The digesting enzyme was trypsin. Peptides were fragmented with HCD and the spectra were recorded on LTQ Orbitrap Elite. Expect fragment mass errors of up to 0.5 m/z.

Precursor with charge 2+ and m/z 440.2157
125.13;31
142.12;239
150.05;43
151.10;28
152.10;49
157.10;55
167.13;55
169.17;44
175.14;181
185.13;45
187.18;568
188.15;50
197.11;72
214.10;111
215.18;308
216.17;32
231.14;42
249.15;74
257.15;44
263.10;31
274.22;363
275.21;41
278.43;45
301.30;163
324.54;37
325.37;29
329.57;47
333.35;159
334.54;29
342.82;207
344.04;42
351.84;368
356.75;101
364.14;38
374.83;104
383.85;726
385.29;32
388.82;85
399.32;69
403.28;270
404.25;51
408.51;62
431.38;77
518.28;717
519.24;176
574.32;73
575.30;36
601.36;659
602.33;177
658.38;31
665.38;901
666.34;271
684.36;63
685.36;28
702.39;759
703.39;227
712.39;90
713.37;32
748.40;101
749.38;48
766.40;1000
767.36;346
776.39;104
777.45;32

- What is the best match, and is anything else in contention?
  ITM[Oxidation]DEVR [firm, 99%]

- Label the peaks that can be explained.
  157.10 (y1-H2O), 175.14 (y1), 187.18 (a2), 197.11 (b2-H2O), 215.18 (b2), 274.22 (y2), 333.35 (y5²⁺), 374.83 (y6-H2O²⁺), 383.85 (y6²⁺), 385.29 (y3-H2O), 403.28 (y3), 404.25 (y3+i), 518.28 (y4), 519.24 (y4+i), 665.38 (y5), 666.34 (y5+i), 748.40 (y6-H2O), 766.40 (y6), 767.36 (y6+i)

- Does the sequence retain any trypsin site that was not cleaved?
  No.

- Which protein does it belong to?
  Large ribosomal subunit protein uL11 (rplK, B8I5B5, Ruminiclostridium cellulolyticum), residues 100 to 106.

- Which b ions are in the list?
  b2.